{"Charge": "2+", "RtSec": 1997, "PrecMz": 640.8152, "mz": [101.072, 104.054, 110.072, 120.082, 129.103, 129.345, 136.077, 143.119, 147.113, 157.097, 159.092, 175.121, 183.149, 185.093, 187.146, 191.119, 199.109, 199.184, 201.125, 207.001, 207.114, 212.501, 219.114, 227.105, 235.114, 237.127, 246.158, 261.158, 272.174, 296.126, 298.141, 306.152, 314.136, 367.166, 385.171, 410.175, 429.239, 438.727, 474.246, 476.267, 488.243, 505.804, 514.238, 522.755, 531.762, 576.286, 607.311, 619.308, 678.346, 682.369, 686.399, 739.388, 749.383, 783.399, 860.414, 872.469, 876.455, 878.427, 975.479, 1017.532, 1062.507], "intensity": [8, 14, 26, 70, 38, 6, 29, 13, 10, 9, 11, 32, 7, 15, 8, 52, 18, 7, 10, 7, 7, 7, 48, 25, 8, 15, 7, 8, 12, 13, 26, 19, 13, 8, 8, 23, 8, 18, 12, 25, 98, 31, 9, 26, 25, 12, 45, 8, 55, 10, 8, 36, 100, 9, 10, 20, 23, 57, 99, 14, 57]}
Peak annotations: 104.054 -> Imm-M, 120.082 -> Imm-F, 157.097 -> SP-CO internal, 175.121 -> y1, 185.093 -> SP internal, 191.119 -> a2, 199.109 -> PE-CO internal, 219.114 -> b2, 227.105 -> PE internal, 296.126 -> SPE-H2O internal, 298.141 -> PEA internal, 314.136 -> SPE internal, 385.171 -> SPEA internal, 476.267 -> y4, 488.243 -> y9²⁺, 514.238 -> b5-H2O, 522.755 -> y10-H2O²⁺, 531.762 -> y10²⁺, 607.311 -> y5, 678.346 -> y6, 749.383 -> y7, 860.414 -> y8-H2O, 878.427 -> y8, 1062.507 -> y10
Peptide matches:
1. AFSPEAAMAVMR (confident, 99%)
Modified residues: none; Chemical formula: C55H89N15O16S2; Calculated monoisotopic mass: 1279.6053 Da; Backbone bonds with an ion: 8 of 11; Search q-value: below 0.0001; Protein match: Cell division protein FtsX (C3Y92_00320, A0A4P6HFQ6); Residues: 88-99; Neutral mass: 1279.616 Da; Stretches of unproven order: A1-F2, A9-M11

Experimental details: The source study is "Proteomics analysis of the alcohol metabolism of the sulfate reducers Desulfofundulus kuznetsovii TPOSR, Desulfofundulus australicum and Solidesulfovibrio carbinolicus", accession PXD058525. Enzymatic digestion was performed using trypsin. Tandem mass spectra were obtained on Orbitrap Exploris 480 by means of HCD fragmentation.